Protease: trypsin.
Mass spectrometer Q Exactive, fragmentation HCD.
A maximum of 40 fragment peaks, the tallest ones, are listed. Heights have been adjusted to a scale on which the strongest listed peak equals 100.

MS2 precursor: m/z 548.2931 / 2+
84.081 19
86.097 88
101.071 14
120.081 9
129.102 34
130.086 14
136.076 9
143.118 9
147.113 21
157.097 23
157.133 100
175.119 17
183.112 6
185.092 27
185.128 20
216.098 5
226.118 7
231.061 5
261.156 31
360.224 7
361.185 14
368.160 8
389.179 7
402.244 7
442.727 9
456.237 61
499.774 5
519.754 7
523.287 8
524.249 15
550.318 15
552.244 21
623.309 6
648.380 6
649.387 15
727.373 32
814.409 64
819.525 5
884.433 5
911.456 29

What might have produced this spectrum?
AIPSGFYVNK
Posterior probability: 99%

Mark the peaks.
147.113	y1
261.156	y2
360.224	y3
523.287	y4
727.373	y6
814.409	y7
911.456	y8
456.237	y8²⁺
185.128	b2
129.102	y1-H2O
130.086	y1-NH3
157.133	a2
157.097	internal PS-CO
185.092	internal PS
368.160	internal GFY
389.179	internal PSGF
524.249	internal FYVN
552.244	internal PSGFY
84.081	Imm-K-NH3
86.097	Imm-L/I
120.081	Imm-F
136.076	Imm-Y

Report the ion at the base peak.
The peak at m/z 157.133 is assigned to a2, which represents the first 2 residues (AI), charge 1+, minus CO.

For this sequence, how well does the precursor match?
From the calculated m/z, 548.2953, an error of -4.0 ppm follows.

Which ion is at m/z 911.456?
m/z 911.456 is labelled y8, which refers to the last 8 residues (PSGFYVNK), charge 1+.

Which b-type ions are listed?
b2.